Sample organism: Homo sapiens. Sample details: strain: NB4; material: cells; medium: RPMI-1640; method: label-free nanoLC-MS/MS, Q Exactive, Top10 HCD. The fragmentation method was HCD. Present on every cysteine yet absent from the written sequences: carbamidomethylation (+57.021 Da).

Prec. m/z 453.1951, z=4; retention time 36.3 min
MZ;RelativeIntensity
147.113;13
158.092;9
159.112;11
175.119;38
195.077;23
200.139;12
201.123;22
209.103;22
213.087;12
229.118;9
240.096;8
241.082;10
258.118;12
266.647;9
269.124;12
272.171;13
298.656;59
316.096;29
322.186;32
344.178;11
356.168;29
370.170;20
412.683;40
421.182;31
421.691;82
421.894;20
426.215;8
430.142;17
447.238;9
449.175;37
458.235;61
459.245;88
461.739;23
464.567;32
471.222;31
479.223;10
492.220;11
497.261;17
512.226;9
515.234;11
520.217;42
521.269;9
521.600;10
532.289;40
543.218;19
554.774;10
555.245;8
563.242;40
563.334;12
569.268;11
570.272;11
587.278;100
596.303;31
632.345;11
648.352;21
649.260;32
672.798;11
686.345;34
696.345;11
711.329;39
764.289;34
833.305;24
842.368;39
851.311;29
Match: EEAHAEDSVMDHHFR, very high
Monoisotopic mass: 1808.7536 Da
Precursor error: -1.3 ppm
Explained intensity: 46%
Precursor neutral mass: 1808.751 Da
Order not fixed by the main ion series: E1-S8
Ion assignments: {"158.092": "y1-NH3", "175.119": "y1", "209.103": "internal-AH", "241.082": "b2-H2O", "298.656": "y4^2+", "322.186": "y2", "356.168": "y5^2+", "412.683": "y6-H2O^2+", "421.691": "y6^2+", "449.175": "b4-H2O", "459.245": "y3", "471.222": "y7^2+", "520.217": "b5-H2O", "563.242": "y9-H2O^2+", "596.303": "y4", "649.260": "b6-H2O", "711.329": "y5", "842.368": "y6", "851.311": "b8-H2O"}